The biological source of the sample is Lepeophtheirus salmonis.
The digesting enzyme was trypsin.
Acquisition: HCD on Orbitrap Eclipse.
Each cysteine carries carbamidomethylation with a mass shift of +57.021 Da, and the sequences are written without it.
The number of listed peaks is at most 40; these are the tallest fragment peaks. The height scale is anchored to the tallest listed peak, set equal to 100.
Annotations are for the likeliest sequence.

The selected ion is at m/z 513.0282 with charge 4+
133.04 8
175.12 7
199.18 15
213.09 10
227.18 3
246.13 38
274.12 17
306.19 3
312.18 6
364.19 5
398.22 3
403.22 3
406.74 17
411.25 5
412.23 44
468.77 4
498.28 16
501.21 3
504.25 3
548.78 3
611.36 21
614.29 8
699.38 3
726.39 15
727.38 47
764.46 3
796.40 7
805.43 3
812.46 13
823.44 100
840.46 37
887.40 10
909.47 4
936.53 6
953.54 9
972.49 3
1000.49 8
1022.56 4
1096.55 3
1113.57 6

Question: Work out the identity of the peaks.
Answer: 175.12 [y(1) +R], 312.18 [y(2) +H], 411.25 [y(3) +V], 498.28 [y(4) +S], 611.36 [y(5) +L], 306.19 [y(5)^2], 726.39 [y(6) +D], 823.44 [y(7) +P], 412.23 [y(7)^2], 936.53 [y(8) +I], 468.77 [y(8)^2], 1096.55 [y(9) +C], 548.78 [y(9)^2], 227.18 [b(2) +LI], 727.38 [b(6)], 364.19 [b(6)^2], 840.46 [b(7) +I], 953.54 [b(8) +L], 1113.57 [b(9) +C], 805.43 [y(7)-H2O], 403.22 [y(7)-H2O^2], 199.18 [a(2)], 699.38 [a(6)], 812.46 [a(7)], 213.09 [internal-PD], 246.13 [internal-LC-CO], 274.12 [internal-LC], 501.21 [internal-DRDN], 133.04 [immonium C(cam)]

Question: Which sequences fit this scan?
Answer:
1. LIDRDNILCIPDLSVHR (confidence 99%)

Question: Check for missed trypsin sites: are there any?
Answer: Count: 1. Location: after R4.

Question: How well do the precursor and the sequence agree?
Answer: Using the theoretical m/z of 513.0282, one obtains an error of 0.0 ppm.

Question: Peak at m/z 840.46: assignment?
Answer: The ion b(7) gives the peak at m/z 840.46; it corresponds to the first 7 residues (LIDRDNI), charge 1+.